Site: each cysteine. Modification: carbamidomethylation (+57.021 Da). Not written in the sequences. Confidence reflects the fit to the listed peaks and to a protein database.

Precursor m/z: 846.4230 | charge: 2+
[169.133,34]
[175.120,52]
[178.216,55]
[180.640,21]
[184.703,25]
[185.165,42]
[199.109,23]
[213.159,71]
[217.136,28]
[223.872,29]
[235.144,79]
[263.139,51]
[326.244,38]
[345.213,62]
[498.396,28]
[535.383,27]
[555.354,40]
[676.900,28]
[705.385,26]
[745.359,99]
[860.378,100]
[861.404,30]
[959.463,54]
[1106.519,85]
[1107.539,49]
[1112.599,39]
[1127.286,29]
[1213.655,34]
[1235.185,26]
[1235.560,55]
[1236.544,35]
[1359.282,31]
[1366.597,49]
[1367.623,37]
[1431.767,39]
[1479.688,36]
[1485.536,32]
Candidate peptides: {"VLLMEFVDGGQVNDR": 0.99}
Modified residues: none
Formula: C73H118N20O24S
Calculated monoisotopic mass: 1690.8349 Da
Precursor mass error: -2.0 ppm
Explained intensity: 42%
Cleavages seen: 8 of 14
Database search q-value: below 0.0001
From protein: AarF domain-containing protein kinase 1 (ADCK1, Q86TW2)
Precursor neutral mass: 1690.831 Da
Annotated peaks:
[169.133,34] = ?
[175.120,52] = y1
[178.216,55] = ?
[180.640,21] = ?
[184.703,25] = ?
[185.165,42] = a2
[199.109,23] = ?
[213.159,71] = b2
[217.136,28] = ?
[223.872,29] = ?
[235.144,79] = ?
[263.139,51] = ?
[326.244,38] = b3
[345.213,62] = ?
[498.396,28] = ?
[535.383,27] = ?
[555.354,40] = ?
[676.900,28] = ?
[705.385,26] = ?
[745.359,99] = y7
[860.378,100] = y8
[861.404,30] = ?
[959.463,54] = y9
[1106.519,85] = y10
[1107.539,49] = ?
[1112.599,39] = ?
[1127.286,29] = ?
[1213.655,34] = ?
[1235.185,26] = ?
[1235.560,55] = y11
[1236.544,35] = ?
[1359.282,31] = ?
[1366.597,49] = y12
[1367.623,37] = ?
[1431.767,39] = ?
[1479.688,36] = y13
[1485.536,32] = ?

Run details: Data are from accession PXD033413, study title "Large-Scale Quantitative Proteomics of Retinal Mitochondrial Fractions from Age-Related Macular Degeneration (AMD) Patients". Sample species: Homo sapiens. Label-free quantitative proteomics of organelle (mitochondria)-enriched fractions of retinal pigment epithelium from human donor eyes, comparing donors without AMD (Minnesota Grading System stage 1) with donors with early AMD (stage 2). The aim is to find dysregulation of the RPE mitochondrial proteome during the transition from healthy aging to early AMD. Sample details: material: retinal pigment epithelium, organelle-enriched fraction; clinical group: no AMD (Minnesota Grading System stage 1). The digesting enzyme was trypsin. Acquisition instrument: Orbitrap Fusion Lumos.